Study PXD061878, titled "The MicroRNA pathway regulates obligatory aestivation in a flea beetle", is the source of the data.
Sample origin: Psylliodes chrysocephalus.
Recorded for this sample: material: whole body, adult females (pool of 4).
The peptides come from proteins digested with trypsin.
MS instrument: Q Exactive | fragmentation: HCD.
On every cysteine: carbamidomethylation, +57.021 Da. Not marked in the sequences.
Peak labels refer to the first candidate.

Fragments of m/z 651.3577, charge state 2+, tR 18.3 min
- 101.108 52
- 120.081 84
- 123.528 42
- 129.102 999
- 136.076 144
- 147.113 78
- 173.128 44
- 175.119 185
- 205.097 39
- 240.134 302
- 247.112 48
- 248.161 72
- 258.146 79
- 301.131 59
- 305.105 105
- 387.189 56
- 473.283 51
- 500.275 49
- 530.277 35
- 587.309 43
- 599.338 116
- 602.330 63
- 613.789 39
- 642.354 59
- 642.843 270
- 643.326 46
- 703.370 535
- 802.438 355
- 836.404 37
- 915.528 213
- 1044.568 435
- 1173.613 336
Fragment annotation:
175.119 y1
473.283 y4
602.330 y5
703.370 y6
802.438 y7
915.528 y8
1044.568 y9
1173.613 y10
587.309 y10^2+
258.146 b2
387.189 b3
500.275 b4
599.338 b5
240.134 b2-H2O
101.108 a1
642.354 p-H2O^2+
642.843 p-NH3^2+
Suggested sequence: KEELVTEQAVR (99%)
Formula: C55H96N16O20
Mass error: +1.7 ppm
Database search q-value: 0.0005
Organism: Psylliodes chrysocephalus
Residues the ladder does not order: Q8-V10